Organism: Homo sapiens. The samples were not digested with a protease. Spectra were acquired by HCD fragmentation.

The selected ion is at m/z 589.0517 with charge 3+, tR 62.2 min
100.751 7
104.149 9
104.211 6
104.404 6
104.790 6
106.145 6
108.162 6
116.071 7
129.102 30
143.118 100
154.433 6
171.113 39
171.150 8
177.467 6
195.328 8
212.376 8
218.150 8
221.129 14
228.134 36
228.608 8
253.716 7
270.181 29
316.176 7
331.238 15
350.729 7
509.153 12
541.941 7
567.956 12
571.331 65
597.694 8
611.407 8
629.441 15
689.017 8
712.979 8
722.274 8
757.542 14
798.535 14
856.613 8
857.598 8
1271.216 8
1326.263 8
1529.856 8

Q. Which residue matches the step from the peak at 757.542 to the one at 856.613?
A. The gap equals 99.071 and corresponds to valine (V), which has a residue mass of 99.068.

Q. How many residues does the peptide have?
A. Length: 17 residues.

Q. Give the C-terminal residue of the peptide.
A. Lysine (K).

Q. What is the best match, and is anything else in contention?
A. AVGIVVNKQVKGKILAK
Est. probability: 99%
Competing matches: none close

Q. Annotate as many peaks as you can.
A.
  218.150 y2
  331.238 y3
  629.441 y6
  757.542 y7
  856.613 y8
  712.979 y13^2
  171.113 b2
  228.134 b3
  129.102 y1-H2O
  143.118 a2

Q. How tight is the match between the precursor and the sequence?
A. Calc. m/z 589.0523, error -0.9 ppm.